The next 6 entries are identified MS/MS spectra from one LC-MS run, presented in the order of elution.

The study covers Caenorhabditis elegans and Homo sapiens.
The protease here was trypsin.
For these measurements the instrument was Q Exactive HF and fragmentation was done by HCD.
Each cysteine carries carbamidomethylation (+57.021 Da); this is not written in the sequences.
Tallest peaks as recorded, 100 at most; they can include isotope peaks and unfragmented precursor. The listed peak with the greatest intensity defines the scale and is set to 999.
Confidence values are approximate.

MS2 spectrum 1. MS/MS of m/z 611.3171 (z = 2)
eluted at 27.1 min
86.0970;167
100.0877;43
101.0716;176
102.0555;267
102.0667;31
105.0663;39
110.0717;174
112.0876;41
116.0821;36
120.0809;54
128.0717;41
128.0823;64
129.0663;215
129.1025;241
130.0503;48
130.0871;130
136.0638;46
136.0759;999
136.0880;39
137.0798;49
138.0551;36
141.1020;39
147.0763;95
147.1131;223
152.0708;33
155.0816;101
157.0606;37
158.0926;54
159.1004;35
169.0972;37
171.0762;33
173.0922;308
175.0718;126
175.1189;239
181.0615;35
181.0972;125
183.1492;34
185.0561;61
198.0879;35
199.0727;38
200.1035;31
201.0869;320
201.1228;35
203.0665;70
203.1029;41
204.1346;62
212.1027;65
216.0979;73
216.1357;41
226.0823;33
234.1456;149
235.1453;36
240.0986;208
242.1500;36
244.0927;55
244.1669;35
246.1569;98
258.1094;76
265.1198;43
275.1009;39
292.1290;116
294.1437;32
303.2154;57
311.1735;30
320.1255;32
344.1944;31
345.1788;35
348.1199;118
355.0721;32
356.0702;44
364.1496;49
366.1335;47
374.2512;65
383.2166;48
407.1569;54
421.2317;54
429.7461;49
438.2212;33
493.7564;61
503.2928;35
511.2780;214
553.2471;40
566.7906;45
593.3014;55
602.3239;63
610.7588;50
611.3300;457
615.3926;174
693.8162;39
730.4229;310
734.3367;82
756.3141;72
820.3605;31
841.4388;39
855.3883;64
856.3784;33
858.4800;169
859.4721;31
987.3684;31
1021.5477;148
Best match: AEYQDQLARK - firm, 99%
Annotated peaks: 147.1131 -> y1 +K | 303.2154 -> y2 +R | 374.2512 -> y3 +A | 615.3926 -> y5 +QL | 730.4229 -> y6 +D | 858.4800 -> y7 +Q | 429.7461 -> y7++ | 1021.5477 -> y8 +Y | 511.2780 -> y8++ | 201.0869 -> b2 +AE | 364.1496 -> b3 +Y | 129.1025 -> y1-H2O | 130.0871 -> y1-NH3 | 841.4388 -> y7-NH3 | 421.2317 -> y7-NH3++ | 566.7906 -> y9-H2O++ | 173.0922 -> a2 | 407.1569 -> internal-YQD | 86.0970 -> imm. L/I | 101.0716 -> imm. Q | 102.0555 -> imm. E | 112.0876 -> imm. R-NH3 | 136.0759 -> imm. Y | 137.0798 -> imm. Y isotope

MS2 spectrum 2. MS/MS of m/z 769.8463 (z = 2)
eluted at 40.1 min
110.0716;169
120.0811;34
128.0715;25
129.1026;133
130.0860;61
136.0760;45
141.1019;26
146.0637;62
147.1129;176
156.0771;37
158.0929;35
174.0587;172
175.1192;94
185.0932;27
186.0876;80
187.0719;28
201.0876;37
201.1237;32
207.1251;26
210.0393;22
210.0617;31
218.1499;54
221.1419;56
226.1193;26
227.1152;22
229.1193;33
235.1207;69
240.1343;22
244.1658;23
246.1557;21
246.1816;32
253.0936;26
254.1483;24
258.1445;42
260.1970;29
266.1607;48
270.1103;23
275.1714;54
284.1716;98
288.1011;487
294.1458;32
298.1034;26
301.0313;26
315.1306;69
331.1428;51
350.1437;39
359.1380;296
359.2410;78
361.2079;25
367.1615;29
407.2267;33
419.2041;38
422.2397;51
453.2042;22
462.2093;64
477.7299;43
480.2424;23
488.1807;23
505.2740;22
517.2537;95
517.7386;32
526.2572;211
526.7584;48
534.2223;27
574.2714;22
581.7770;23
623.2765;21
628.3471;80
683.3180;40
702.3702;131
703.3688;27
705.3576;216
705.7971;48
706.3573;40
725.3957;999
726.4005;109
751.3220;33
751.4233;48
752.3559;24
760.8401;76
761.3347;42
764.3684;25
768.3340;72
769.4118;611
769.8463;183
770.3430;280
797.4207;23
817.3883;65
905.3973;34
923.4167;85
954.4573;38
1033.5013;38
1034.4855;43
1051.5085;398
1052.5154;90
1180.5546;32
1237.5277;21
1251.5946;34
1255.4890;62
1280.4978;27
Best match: (ac)-MNAEPHDFRDHK - firm, 99%
Annotated peaks: 147.1129 -> y1 +K | 284.1716 -> y2 +H | 702.3702 -> y5 +FRD | 817.3883 -> y6 +D | 954.4573 -> y7 +H | 477.7299 -> y7++ | 1051.5085 -> y8 +P | 526.2572 -> y8++ | 1180.5546 -> y9 +E | 1251.5946 -> y10 +A | 683.3180 -> y11++ +N | 174.0587 -> b1 +(ac)-M | 288.1011 -> b2 +N | 359.1380 -> b3 +A | 488.1807 -> b4 +E | 129.1026 -> y1-H2O | 130.0860 -> y1-NH3 | 266.1607 -> y2-H2O | 1033.5013 -> y8-H2O | 1034.4855 -> y8-NH3 | 517.2537 -> y8-H2O++ | 517.7386 -> y8-NH3++ | 581.7770 -> y9-H2O++ | 146.0637 -> a1 | 331.1428 -> a3 | 760.8401 -> precursor-H2O++ | 769.8463 -> precursor++ | 158.0929 -> internal-NA-CO | 186.0876 -> internal-NA | 201.0876 -> internal-AE | 207.1251 -> internal-PH-CO | 235.1207 -> internal-PH | 253.0936 -> internal-HD | 315.1306 -> internal-NAE | 350.1437 -> internal-PHD | 419.2041 -> internal-DFR | 110.0716 -> imm. H | 120.0811 -> imm. F | 526.7584 -> y8++ isotope | 703.3688 -> y5 isotope | 770.3430 -> precursor++ isotope | 1052.5154 -> y8 isotope

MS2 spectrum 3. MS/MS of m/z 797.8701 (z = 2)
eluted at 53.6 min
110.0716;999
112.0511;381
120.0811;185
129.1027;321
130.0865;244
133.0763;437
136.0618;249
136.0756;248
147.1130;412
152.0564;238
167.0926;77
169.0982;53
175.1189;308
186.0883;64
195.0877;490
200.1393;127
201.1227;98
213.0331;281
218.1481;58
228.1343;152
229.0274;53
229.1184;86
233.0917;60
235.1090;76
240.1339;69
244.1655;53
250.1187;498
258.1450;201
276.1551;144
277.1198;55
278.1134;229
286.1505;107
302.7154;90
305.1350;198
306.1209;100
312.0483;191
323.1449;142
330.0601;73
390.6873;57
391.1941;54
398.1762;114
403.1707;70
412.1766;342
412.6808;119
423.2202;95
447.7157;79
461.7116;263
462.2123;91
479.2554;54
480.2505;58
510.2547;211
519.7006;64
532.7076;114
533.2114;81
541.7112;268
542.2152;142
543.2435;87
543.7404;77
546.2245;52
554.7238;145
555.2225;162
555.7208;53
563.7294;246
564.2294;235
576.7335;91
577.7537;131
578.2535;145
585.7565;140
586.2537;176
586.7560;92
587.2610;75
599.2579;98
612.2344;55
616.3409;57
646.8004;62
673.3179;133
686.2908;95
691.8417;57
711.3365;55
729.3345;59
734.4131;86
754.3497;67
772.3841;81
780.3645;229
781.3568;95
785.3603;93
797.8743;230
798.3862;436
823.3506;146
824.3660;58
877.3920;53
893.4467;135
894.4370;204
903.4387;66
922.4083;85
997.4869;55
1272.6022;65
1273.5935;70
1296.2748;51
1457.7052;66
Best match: HGQFESHVYSFEK - firm, 99%
Annotated peaks: 147.1130 -> y1 +K | 276.1551 -> y2 +E | 423.2202 -> y3 +F | 510.2547 -> y4 +S | 673.3179 -> y5 +Y | 772.3841 -> y6 +V | 1272.6022 -> y10 | 729.3345 -> y12++ +GQ | 195.0877 -> b2 +HG | 323.1449 -> b3 +Q | 599.2579 -> b5 +FE | 686.2908 -> b6 +S | 823.3506 -> b7 +H | 412.1766 -> b7++ | 922.4083 -> b8 +V | 461.7116 -> b8++ | 543.2435 -> b9++ +Y | 129.1027 -> y1-H2O | 130.0865 -> y1-NH3 | 258.1450 -> y2-H2O | 305.1350 -> b3-H2O | 306.1209 -> b3-NH3 | 403.1707 -> b7-H2O++ | 577.7537 -> b10-H2O++ | 578.2535 -> b10-NH3++ | 167.0926 -> a2 | 186.0883 -> internal-GQ | 235.1090 -> internal-SF | 277.1198 -> internal-FE | 110.0716 -> imm. H | 120.0811 -> imm. F | 136.0756 -> imm. Y | 412.6808 -> b7++ isotope | 462.2123 -> b8++ isotope | 543.7404 -> b9++ isotope

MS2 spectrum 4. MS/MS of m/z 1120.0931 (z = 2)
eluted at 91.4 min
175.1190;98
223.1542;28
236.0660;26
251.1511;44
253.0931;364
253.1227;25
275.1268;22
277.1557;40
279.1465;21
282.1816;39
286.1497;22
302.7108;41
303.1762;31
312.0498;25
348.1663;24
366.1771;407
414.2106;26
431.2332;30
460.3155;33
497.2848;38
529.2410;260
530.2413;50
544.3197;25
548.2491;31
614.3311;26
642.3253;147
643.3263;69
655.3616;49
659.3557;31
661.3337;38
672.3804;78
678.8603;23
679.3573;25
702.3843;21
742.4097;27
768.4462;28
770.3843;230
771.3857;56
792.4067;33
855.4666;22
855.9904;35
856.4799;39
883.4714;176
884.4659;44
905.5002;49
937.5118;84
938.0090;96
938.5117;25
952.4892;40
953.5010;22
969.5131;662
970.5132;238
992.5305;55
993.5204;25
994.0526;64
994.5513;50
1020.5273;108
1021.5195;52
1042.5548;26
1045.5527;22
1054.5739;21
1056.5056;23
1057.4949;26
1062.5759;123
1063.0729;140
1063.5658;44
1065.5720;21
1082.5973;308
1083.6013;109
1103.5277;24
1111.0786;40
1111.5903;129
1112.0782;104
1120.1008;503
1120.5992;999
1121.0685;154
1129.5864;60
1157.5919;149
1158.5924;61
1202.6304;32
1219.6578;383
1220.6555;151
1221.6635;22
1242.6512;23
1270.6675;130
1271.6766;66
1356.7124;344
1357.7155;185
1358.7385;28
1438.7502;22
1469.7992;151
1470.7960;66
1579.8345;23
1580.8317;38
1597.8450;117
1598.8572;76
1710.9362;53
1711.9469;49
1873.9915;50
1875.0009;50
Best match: DHIYLQLHHLPAEQLQQR - firm, 99%
Annotated peaks: 175.1190 -> y1 +R | 303.1762 -> y2 +Q | 431.2332 -> y3 +Q | 544.3197 -> y4 +L | 672.3804 -> y5 +Q | 969.5131 -> y8 +PAE | 1082.5973 -> y9 +L | 1219.6578 -> y10 +H | 1356.7124 -> y11 +H | 678.8603 -> y11++ | 1469.7992 -> y12 +L | 1597.8450 -> y13 +Q | 1710.9362 -> y14 +L | 1873.9915 -> y15 +Y | 937.5118 -> y15++ | 994.0526 -> y16++ +I | 1062.5759 -> y17++ +H | 253.0931 -> b2 +DH | 366.1771 -> b3 +I | 529.2410 -> b4 +Y | 642.3253 -> b5 +L | 770.3843 -> b6 +Q | 883.4714 -> b7 +L | 1020.5273 -> b8 +H | 1157.5919 -> b9 +H | 1270.6675 -> b10 +L | 1438.7502 -> b12 +PA | 286.1497 -> y2-NH3 | 414.2106 -> y3-NH3 | 952.4892 -> y8-NH3 | 1065.5720 -> y9-NH3 | 1202.6304 -> y10-NH3 | 1579.8345 -> y13-H2O | 1580.8317 -> y13-NH3 | 348.1663 -> b3-H2O | 614.3311 -> a5 | 992.5305 -> a8 | 1129.5864 -> a9 | 1111.0786 -> precursor-H2O++ | 223.1542 -> internal-HI-CO | 251.1511 -> internal-HI | 275.1268 -> internal-HH | 277.1557 -> internal-IY | 282.1816 -> internal-LPA | 530.2413 -> b4 isotope | 643.3263 -> b5 isotope | 679.3573 -> y11++ isotope | 771.3857 -> b6 isotope | 938.0090 -> y15++ isotope | 938.5117 -> y15++ 2nd isotope | 953.5010 -> y8-NH3 isotope | 970.5132 -> y8 isotope | 994.5513 -> y16++ isotope | 1063.0729 -> y17++ isotope | 1063.5658 -> y17++ 2nd isotope | 1083.6013 -> y9 isotope | 1158.5924 -> b9 isotope | 1220.6555 -> y10 isotope | 1221.6635 -> y10 2nd isotope | 1271.6766 -> b10 isotope | 1357.7155 -> y11 isotope | 1470.7960 -> y12 isotope | 1598.8572 -> y13 isotope | 1711.9469 -> y14 isotope | 1875.0009 -> y15 isotope

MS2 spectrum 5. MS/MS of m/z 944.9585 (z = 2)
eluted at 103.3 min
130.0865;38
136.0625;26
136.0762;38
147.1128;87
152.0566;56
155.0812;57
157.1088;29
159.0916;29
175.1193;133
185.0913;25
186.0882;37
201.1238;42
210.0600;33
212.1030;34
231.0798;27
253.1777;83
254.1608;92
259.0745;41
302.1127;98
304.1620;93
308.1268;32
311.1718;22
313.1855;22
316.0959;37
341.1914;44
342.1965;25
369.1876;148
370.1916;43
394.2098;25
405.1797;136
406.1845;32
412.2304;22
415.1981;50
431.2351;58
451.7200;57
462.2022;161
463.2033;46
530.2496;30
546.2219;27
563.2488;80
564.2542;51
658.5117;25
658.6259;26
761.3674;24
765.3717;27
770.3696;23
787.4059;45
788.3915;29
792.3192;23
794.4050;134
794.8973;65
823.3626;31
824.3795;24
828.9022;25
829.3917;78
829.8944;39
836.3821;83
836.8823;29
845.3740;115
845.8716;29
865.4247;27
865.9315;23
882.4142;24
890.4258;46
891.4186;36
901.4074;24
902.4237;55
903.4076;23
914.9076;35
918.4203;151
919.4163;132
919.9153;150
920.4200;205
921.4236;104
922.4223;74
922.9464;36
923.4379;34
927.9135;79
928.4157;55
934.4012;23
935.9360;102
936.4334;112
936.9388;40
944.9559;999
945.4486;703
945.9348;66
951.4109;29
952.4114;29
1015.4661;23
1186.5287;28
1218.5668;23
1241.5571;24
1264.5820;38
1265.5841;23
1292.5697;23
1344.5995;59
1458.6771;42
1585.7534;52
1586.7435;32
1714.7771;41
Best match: WDIISASVDDRTPEER - firm, 99%
Annotated peaks: 175.1193 -> y1 +R | 304.1620 -> y2 +E | 530.2496 -> y4 +PE | 787.4059 -> y6 +RT | 902.4237 -> y7 +D | 794.4050 -> y14++ | 302.1127 -> b2 +WD | 415.1981 -> b3 +I | 1585.7534 -> b14 | 1714.7771 -> b15 +E | 157.1088 -> y1-H2O | 770.3696 -> y6-NH3 | 1186.5287 -> y10-NH3 | 1344.5995 -> y12-NH3 | 1241.5571 -> b11-NH3 | 935.9360 -> precursor-H2O++ | 944.9559 -> precursor++ | 159.0916 -> imm. W | 936.4334 -> precursor-H2O++ isotope | 936.9388 -> precursor-H2O++ 2nd isotope | 1586.7435 -> b14 isotope

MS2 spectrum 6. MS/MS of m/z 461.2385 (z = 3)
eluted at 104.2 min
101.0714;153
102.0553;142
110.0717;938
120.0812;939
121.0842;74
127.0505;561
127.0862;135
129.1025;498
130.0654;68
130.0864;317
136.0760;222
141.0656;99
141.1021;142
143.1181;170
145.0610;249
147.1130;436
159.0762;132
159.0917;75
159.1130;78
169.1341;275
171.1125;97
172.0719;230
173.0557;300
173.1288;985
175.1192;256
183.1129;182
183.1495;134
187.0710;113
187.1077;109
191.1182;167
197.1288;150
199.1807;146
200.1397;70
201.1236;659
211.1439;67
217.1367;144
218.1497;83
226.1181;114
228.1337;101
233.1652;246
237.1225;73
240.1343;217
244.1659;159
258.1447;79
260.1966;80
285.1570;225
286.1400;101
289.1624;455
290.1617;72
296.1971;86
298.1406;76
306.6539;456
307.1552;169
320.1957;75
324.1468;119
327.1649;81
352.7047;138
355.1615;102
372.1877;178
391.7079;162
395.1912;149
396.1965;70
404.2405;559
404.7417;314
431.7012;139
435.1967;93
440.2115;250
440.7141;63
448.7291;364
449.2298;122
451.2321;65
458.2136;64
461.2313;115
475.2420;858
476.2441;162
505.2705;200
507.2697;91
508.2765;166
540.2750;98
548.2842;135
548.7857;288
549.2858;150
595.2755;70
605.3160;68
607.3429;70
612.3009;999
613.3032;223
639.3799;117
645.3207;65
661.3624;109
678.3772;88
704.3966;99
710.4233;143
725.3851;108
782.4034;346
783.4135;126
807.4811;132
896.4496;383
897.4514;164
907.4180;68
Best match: GDLSLNGIHWGGR - firm, 99%
Annotated peaks: 175.1192 -> y1 +R | 289.1624 -> y3 +GG | 475.2420 -> y4 +W | 612.3009 -> y5 +H | 306.6539 -> y5++ | 725.3851 -> y6 +I | 782.4034 -> y7 +G | 391.7079 -> y7++ | 896.4496 -> y8 +N | 448.7291 -> y8++ | 505.2705 -> y9++ +L | 548.7857 -> y10++ +S | 173.0557 -> b2 +GD | 286.1400 -> b3 +L | 458.2136 -> y4-NH3 | 595.2755 -> y5-NH3 | 298.1406 -> y5-NH3++ | 440.2115 -> y8-NH3++ | 540.2750 -> y10-NH3++ | 355.1615 -> b4-H2O | 145.0610 -> a2 | 258.1447 -> a3 | 285.1570 -> internal-LNG | 372.1877 -> internal-SLNG | 110.0717 -> imm. H | 159.0917 -> imm. W | 307.1552 -> y5++ isotope | 440.7141 -> y8-NH3++ isotope | 449.2298 -> y8++ isotope | 476.2441 -> y4 isotope | 549.2858 -> y10++ isotope | 613.3032 -> y5 isotope | 783.4135 -> y7 isotope | 897.4514 -> y8 isotope